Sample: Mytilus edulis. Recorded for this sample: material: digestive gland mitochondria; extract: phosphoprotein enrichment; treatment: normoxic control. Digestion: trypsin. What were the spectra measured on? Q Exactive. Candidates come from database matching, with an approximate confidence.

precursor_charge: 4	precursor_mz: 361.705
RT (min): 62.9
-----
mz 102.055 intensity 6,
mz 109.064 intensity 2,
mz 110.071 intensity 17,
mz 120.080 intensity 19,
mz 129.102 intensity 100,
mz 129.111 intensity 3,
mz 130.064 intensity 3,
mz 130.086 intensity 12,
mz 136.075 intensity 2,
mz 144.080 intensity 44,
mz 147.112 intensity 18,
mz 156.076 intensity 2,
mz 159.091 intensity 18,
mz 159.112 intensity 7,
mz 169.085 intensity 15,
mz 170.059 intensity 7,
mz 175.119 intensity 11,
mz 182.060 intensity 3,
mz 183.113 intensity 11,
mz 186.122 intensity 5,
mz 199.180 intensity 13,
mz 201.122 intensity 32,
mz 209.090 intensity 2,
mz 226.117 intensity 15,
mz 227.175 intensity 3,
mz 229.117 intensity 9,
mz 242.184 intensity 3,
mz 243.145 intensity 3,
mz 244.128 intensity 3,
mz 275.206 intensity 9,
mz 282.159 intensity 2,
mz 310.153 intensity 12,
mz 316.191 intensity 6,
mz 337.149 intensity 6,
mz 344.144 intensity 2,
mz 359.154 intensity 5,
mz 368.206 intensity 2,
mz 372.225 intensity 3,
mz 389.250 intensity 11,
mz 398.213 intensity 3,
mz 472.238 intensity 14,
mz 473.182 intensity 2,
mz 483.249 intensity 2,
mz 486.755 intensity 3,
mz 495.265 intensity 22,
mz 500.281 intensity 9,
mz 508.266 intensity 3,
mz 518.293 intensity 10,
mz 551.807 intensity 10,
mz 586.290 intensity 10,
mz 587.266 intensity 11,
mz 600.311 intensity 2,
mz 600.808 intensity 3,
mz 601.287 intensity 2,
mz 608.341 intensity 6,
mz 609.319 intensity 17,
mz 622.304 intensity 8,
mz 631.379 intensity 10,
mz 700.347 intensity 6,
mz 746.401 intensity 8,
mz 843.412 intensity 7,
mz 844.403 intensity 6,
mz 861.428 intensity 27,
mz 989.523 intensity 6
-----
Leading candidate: ILDLKDDLENKK (confidence 99%)
PTMs: none
Chemical formula: C63H110N16O22
Theoretical neutral mass: 1442.7981 Da
Bonds covered: 10 of 11
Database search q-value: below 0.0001
Protein's organism: Mytilus edulis
Measured neutral mass: 1442.791 Da
Order not fixed by the main ion series: none
Peak identities: 102.055 Imm-E, 129.102 y(1)-H2O, 130.086 y(1)-NH3, 147.112 y(1), 199.180 a(2), 227.175 b(2), 275.206 y(2), 316.191 y(5)²⁺, 344.144 internal-DDL, 359.154 internal-KDD, 368.206 y(9)³⁺, 372.225 y(3)-NH3, 389.250 y(3), 398.213 b(7)-H2O²⁺, 472.238 internal-DLKD, 473.182 internal-DDLE, 486.755 y(8)-NH3²⁺, 495.265 y(8)²⁺, 500.281 y(4)-H2O, 518.293 y(4), 551.807 y(9)²⁺, 600.311 y(10)-H2O²⁺, 600.808 y(10)-NH3²⁺, 609.319 y(10)²⁺, 631.379 y(5), 746.401 y(6), 843.412 y(7)-H2O, 844.403 y(7)-NH3, 861.428 y(7), 989.523 y(8)